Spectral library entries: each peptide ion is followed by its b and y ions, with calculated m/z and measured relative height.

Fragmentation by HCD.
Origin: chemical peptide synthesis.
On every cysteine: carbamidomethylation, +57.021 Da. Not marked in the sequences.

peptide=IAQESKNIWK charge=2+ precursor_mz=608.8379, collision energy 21
147.113=25.0% <y1+>
185.128=17.0% <b2+>
313.187=15.0% <b3+>
333.192=31.0% <y2+>
442.230=12.0% <b4+>
446.276=4.0% <y3+>
516.777=100.0% <y8++>
529.262=5.0% <b5+>
535.785=9.0% <b9++>
552.296=95.0% <y9++>
560.319=13.0% <y4+>
657.357=7.0% <b6+>
688.414=9.0% <y5+>
771.400=5.0% <b7+>
775.446=23.0% <y6+>
884.484=34.0% <b8+>
904.489=31.0% <y7+>
1032.547=19.0% <y8+>
1070.563=32.0% <b9+>
1103.584=2.0% <y9+>

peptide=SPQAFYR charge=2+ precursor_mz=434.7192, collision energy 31
175.119=17.0% <y1+>
185.092=20.0% <b2+>
313.151=5.0% <b3+>
338.182=16.0% <y2+>
342.677=2.0% <y5++>
384.188=4.0% <b4+>
391.203=68.0% <y6++>
485.251=33.0% <y3+>
556.288=100.0% <y4+>
684.346=97.0% <y5+>
781.399=6.0% <y6+>

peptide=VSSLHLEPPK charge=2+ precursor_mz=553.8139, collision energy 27
147.113=5.0% <y1+>
187.108=12.0% <b2+>
244.166=13.0% <y2+>
274.140=5.0% <b3+>
341.218=100.0% <y3+>
360.706=11.0% <y6++>
387.224=2.0% <b4+>
417.248=7.0% <y7++>
432.235=9.0% <b8++>
460.764=35.0% <y8++>
470.261=9.0% <y4+>
480.761=3.0% <b9++>
504.280=49.0% <y9++>
524.283=13.0% <b5+>
583.345=14.0% <y5+>
637.367=10.0% <b6+>
720.404=29.0% <y6+>
766.409=63.0% <b7+>
833.488=6.0% <y7+>
863.462=10.0% <b8+>
920.520=20.0% <y8+>
1007.552=13.0% <y9+>

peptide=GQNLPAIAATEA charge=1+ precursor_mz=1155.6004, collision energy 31
186.087=46.0% <b2+>
300.130=100.0% <b3+>
413.214=53.0% <b4+>
510.267=14.0% <b5+>
581.304=55.0% <b6+>
694.388=59.0% <b7+>
743.393=66.0% <y8+>
765.425=33.0% <b8+>
836.462=27.0% <b9+>